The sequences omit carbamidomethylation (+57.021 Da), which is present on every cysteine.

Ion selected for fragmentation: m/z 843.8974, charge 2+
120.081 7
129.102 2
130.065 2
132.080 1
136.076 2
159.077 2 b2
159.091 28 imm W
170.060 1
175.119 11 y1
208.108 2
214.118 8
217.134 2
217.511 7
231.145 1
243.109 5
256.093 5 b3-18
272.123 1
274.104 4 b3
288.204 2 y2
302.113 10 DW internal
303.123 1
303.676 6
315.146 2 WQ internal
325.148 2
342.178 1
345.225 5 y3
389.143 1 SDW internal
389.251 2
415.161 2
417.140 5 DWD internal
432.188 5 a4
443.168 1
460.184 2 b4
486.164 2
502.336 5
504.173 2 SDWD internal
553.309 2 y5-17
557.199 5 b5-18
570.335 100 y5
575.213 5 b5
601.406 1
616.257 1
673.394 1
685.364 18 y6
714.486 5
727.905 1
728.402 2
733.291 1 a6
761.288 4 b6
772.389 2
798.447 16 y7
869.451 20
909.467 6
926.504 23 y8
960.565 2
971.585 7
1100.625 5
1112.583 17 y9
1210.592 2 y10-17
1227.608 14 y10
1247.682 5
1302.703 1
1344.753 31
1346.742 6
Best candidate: ASDWDWQIDPQGLR - 0.99
Monoisotopic mass: 1685.7798 Da; Precursor error: +0.3 ppm; Observed mass: 1685.780 Da; Stretches of unproven order: A1-S2, P10-Q11

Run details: The specimen is from Streptococcus mutans serotype C. Sample conditions: material: cytoplasmic membrane; medium: Terleckyj defined medium; genotype: wild type. Digestion was done with trypsin. The instrument was Q Exactive HF.